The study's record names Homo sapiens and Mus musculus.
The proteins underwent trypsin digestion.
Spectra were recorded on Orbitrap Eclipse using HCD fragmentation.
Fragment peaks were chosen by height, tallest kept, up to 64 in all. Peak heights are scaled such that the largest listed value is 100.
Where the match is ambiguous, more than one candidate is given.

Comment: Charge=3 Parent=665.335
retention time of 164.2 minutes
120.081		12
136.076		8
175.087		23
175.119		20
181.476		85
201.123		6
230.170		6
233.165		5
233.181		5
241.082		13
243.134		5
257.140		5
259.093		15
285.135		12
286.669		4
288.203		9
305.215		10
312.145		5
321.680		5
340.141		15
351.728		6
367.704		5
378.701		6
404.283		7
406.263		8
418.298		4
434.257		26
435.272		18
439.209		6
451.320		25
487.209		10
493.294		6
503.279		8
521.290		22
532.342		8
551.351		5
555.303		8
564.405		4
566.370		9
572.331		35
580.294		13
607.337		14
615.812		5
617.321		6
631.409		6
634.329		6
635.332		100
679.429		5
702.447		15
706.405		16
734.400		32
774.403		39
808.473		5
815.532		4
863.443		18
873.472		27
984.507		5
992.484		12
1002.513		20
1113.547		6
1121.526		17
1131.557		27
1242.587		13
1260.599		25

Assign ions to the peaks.
175.12 y1, 288.20 y2, 435.27 y3, 572.33 y4, 286.67 y4++, 774.40 y5, 873.47 y6, 1002.51 y7, 1131.56 y8, 1260.60 y9, 434.26 b1, 521.29 b2, 635.33 b3, 734.40 b4, 863.44 b5, 992.48 b6, 1121.53 b7, 555.30 y4-NH3, 984.51 y7-H2O, 1113.55 y8-H2O, 1242.59 y9-H2O, 503.28 b2-H2O, 617.32 b3-H2O, 406.26 a1, 493.29 a2, 607.34 a3, 706.41 a4, 241.08 int EE-H2O, 257.14 int HF-CO, 259.09 int EE, 285.14 int HF, 312.15 int W(ox)H-CO, 340.14 int W(ox)H, 439.21 int VW(ox)H, 487.21 int W(ox)HF, 120.08 imm F, 305.22 tag ion

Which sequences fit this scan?
(tmtpro)-ESNVEEEVW(ox)HFLR, highly likely, 90%

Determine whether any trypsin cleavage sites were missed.
None were missed.

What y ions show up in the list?
y1, y2, y3, y4, y5, y6, y7, y8 and y9.

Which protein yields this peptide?
Inorganic pyrophosphatase 2, mitochondrial (Ppa2, Q91VM9, Mus musculus), residues 317 to 329.